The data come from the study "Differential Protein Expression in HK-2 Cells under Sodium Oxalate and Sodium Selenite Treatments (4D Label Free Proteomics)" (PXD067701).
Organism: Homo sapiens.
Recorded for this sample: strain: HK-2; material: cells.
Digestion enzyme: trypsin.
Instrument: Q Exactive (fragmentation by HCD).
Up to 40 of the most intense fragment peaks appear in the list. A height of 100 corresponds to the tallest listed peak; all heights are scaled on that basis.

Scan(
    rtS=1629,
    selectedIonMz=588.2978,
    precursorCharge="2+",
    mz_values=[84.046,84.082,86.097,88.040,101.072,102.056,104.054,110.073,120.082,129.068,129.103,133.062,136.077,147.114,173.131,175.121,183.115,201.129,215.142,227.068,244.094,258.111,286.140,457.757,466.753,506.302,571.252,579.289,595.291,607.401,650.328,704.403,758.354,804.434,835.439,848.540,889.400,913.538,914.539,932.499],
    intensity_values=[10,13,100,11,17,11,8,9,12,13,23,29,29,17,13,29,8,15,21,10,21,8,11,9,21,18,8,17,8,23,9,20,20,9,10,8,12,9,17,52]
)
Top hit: DQPMTEIVSR (more likely than not, 80%); else none of these (less likely, 20%)
Peak identities:
mz,ion
84.05,Imm-E-H2O
86.10,Imm-L/I
88.04,a1
101.07,Imm-Q
102.06,Imm-E
104.05,Imm-M
175.12,y1
227.07,b2-NH3
244.09,b2
466.75,y8(2+)
579.29,precursor-H2O(2+)
704.40,y6
835.44,y7
932.50,y8